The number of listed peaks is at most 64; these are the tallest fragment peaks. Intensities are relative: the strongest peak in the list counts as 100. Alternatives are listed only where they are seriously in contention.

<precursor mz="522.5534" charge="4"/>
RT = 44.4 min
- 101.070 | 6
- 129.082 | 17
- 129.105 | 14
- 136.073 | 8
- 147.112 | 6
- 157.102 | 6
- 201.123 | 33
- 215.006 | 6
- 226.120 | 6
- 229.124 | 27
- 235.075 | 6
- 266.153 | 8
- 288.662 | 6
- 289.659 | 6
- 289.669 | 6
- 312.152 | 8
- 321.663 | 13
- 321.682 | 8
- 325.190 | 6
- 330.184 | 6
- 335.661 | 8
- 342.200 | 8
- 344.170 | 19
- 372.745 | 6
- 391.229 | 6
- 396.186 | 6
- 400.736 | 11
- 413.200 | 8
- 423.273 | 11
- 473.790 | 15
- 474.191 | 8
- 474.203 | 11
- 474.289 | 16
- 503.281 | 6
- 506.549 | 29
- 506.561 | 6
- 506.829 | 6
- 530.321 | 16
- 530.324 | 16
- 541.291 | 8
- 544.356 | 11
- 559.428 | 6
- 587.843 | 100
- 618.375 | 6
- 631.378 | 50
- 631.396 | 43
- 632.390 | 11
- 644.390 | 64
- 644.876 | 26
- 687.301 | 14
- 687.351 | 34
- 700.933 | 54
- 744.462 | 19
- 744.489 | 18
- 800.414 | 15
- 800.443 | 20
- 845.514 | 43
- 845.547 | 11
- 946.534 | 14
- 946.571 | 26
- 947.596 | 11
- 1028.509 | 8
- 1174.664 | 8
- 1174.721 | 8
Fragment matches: 147.112 -> y(1)+; 544.356 -> y(4)+; 631.396 -> y(5)+; 744.462 -> y(6)+; 372.745 -> y(6)++; 845.514 -> y(7)+; 423.273 -> y(7)++; 946.571 -> y(8)+; 473.790 -> y(8)++; 530.324 -> y(9)++; 1174.664 -> y(10)+; 587.843 -> y(10)++; 644.390 -> y(11)++; 700.933 -> y(12)++; 618.375 -> y(16)+++; 235.075 -> b(2)+; 687.351 -> b(6)+; 344.170 -> b(6)++; 800.443 -> b(7)+; 1028.509 -> b(9)+; 129.105 -> y(1)-H2O+; 541.291 -> b(5)-H2O+; 335.661 -> b(6)-NH3++; 506.549 -> parent-CH4SO++++; 201.123 -> internal-LS; 325.190 -> internal-PVQ; 342.200 -> internal-LLD; 101.070 -> Imm-Q; 474.289 -> y(8)++ isotope; 632.390 -> y(5)+ isotope
Candidate peptides:
1. M[Oxidation]SKPVQLLDITTLSQLRK	confident
Calculated monoisotopic mass: 2086.1820 Da
Precursor error: +1.2 ppm
Matched intensity: 63%
Bonds covered: 11 of 17
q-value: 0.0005

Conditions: Sample: Vitis vinifera. Conditions of this sample: material: leaf apoplastic fluid; extract: apoplastic proteins, methanol/ammonium acetate precipitated, in-gel trypsin digest. Enzymatic digestion was performed using trypsin. The mass spectrometer was TripleTOF 6600.